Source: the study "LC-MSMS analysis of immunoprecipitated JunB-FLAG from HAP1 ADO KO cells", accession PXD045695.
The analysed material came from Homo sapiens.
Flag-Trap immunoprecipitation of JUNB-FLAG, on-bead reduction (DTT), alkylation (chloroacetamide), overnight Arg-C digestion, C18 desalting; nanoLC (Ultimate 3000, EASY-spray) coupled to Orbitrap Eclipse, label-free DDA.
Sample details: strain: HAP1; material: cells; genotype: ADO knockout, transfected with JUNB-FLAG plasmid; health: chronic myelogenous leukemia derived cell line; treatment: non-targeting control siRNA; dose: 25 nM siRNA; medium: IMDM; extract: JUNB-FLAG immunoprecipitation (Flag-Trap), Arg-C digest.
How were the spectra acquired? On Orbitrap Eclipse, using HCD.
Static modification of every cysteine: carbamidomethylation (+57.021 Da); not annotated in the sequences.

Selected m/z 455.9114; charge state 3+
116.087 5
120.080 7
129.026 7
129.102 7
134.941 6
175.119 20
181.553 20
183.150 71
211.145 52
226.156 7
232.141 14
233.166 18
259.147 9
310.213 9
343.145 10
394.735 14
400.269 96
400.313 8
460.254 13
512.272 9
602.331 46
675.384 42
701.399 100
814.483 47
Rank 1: EGMLFISKLDGR [fairly high, 90%]
Chemical formula: C60H100N16O18S; Precursor error: +0.1 ppm; Intensity explained: 17%; Cleavages seen: 5 of 11; Source protein: Histone-lysine N-methyltransferase, H3 lysine-36 specific (NSD1, Q96L73); Observed mass: 1364.712 Da
Ion assignments:
120.080 imm. F
175.119 y1
232.141 y2
394.735 y7^2
460.254 y4
675.384 y6